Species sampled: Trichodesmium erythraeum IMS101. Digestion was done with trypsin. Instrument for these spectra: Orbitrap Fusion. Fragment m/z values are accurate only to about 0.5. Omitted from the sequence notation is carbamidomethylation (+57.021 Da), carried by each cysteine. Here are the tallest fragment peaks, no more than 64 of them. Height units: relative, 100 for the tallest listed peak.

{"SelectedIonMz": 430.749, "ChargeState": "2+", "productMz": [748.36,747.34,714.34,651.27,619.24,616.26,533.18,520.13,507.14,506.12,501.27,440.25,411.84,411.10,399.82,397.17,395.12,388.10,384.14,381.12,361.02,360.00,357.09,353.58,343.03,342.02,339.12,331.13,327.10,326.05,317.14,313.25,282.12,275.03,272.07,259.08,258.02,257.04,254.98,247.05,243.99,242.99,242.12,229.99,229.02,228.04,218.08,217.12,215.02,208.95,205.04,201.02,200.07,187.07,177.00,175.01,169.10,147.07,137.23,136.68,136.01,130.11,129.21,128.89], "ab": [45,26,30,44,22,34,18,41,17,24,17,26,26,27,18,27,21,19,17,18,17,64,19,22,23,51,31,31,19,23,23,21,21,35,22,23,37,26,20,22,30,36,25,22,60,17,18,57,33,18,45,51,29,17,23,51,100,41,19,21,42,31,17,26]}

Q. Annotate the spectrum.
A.
147.07,y(1)
275.03,y(2)
388.10,y(3)
501.27,y(4)
616.26,y(5)
747.34,y(6)
360.00,b(3)
714.34,b(6)
257.04,y(2)-H2O
342.02,b(3)-H2O
217.12,a(2)
361.02,b(3)+i

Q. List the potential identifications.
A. IMDLLQK (very high, 99%)

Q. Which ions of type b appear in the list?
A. b3 and b6.

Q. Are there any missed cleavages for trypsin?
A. The peptide contains none.

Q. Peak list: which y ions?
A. y1, y2, y3, y4, y5 and y6.